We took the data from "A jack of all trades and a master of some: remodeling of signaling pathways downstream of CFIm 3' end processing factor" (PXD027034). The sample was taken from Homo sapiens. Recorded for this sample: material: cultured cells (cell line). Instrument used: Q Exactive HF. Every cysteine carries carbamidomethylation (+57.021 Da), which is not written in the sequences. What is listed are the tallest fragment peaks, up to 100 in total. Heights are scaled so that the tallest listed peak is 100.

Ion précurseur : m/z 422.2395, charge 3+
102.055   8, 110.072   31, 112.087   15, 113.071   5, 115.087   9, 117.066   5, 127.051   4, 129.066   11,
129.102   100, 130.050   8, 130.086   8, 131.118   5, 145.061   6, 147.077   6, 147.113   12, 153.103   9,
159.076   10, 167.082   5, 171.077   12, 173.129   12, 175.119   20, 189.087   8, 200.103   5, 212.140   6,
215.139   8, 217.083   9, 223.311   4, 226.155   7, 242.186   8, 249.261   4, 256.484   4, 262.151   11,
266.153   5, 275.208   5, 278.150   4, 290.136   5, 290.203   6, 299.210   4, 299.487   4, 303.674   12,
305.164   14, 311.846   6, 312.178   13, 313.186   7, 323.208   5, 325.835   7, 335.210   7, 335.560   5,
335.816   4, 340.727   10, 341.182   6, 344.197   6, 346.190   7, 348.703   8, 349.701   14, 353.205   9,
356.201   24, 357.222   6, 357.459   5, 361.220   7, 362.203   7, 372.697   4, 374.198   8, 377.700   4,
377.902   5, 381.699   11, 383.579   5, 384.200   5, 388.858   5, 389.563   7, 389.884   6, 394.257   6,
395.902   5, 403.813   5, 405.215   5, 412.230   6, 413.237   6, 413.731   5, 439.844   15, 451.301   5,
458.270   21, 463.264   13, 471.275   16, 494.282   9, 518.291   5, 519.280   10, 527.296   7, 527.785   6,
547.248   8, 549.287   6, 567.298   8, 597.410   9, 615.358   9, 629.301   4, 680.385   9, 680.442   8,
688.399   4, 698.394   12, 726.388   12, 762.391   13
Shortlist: no reliable match